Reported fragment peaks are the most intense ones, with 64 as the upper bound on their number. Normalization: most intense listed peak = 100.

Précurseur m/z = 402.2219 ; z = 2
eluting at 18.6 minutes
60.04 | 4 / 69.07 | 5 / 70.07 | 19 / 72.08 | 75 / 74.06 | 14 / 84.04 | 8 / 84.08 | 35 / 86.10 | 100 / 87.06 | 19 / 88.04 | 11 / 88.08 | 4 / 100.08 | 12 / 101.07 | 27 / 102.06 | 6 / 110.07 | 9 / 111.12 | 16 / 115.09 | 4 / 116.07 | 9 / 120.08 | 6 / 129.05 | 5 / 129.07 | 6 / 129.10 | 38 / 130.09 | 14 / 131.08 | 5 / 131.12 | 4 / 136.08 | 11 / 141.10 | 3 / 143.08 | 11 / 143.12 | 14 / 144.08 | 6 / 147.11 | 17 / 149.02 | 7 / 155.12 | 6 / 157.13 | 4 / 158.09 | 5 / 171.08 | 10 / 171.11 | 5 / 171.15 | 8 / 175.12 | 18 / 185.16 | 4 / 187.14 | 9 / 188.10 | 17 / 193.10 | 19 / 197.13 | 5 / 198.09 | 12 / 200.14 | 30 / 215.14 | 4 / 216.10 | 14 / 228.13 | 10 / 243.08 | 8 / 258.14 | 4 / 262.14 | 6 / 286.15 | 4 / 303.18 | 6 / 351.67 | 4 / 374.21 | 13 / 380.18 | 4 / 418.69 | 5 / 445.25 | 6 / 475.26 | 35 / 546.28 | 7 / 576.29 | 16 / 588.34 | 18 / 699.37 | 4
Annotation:
mz,ion
86.10,immonium L/I
475.26,y5
87.06,a1
175.12,y1
588.34,y6
188.10,a2
216.10,b2
74.06,immonium T
374.21,y4
198.09,b2-H2O
303.18,y3
158.09,y1-NH3
286.15,y3-NH3
First choice: NTITAAGR
Certainty: 0.99
Mods: none
Calculated monoisotopic mass: 802.4297 Da
Error: -0.6 ppm
Explained intensity: 32%
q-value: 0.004
Observed mass: 802.429 Da
Order taken from the database: N1-T2, A6-G7

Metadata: Sample details: material: liver. The enzyme used for digestion was trypsin. The fragments were produced by HCD.